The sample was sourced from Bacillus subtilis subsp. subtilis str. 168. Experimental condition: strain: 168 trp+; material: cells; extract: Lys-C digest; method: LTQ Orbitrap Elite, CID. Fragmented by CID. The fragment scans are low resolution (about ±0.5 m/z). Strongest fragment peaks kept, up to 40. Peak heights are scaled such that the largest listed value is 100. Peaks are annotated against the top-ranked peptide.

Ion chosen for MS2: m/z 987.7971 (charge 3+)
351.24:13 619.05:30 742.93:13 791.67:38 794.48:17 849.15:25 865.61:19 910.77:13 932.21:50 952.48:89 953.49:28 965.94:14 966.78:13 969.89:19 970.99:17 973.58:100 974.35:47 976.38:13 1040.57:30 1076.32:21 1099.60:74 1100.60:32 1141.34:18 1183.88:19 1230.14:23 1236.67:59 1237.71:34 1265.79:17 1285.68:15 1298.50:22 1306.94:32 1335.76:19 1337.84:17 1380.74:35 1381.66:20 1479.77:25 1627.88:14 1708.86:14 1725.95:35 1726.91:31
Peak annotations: no ion series assigned
Suggested sequence: unidentified
Observed mass: 2960.369 Da